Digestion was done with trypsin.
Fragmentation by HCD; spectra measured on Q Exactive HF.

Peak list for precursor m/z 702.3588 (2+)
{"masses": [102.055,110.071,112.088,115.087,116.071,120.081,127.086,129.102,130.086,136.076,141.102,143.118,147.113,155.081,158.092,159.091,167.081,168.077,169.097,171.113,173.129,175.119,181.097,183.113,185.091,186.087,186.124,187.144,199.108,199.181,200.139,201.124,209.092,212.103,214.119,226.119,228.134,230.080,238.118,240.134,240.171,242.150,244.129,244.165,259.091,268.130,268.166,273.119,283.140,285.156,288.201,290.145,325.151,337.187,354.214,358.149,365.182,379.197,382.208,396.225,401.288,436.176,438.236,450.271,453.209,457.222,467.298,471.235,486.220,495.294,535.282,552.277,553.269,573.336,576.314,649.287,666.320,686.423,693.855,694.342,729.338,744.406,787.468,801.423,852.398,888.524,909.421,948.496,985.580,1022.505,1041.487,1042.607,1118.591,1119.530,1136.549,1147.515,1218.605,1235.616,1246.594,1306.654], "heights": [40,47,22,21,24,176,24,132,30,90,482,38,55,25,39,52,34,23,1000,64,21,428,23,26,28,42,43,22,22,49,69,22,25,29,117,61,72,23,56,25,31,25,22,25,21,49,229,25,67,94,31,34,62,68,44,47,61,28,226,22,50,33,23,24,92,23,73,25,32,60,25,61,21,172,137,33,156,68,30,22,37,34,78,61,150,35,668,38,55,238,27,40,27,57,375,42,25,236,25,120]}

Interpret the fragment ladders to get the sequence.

The precursor at m/z 702.3588 with charge 2+ has a neutral mass of 1402.703 Da.

y series, C-terminal residue first, counted from water plus a proton (19.018):
y1 175.119: +156.101 = R
y2 290.145: +115.026 = D
y3 453.209: +163.064 = Y
y4 552.277: +99.068 = V
y5 666.320: +114.043 = N
y6 852.398: +186.078 = W
y7 909.421: +57.023 = G
y8 1022.505: +113.084 = L/I
y9 1136.549: +114.044 = N
y10 1235.616: +99.067 = V
y11 1306.654: +71.038 = A
Spacing between the final y ion and MH+: 97.06 = P

b series read N-terminus first; origin at a proton (1.007):
b2 169.097: +168.090 = a gap that fits A + P (order open)
b3 268.166: +99.069 = V
b4 382.208: +114.042 = N
b5 495.294: +113.086 = L/I

The spectrum is assigned to PAVNLGWNVYDR, calculated mass 1402.699 Da. Note that the steps do not separate L from I.

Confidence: confident, 99%
Identified fragments:
mz,ion
112.088,immonium R-NH3
136.076,immonium Y
141.102,a2
143.118,internal AV-CO
158.092,y1-NH3
159.091,immonium W
169.097,b2
171.113,internal AV
175.119,y1
186.124,internal VN-CO
200.139,internal NL-CO
214.119,internal VN
228.134,internal NL
240.171,a3
268.166,b3
273.119,y2-NH3
285.156,internal AVN
290.145,y2
354.214,a4
358.149,internal GWN
365.182,b4-NH3
382.208,b4
453.209,y3
457.222,internal GWNV
467.298,a5
471.235,internal NLGW
495.294,b5
535.282,b6-NH3
552.277,y4
649.287,y5-NH3
666.320,y5
852.398,y6
909.421,y7
1022.505,y8
1119.530,y9-NH3
1136.549,y9
1235.616,y10
1306.654,y11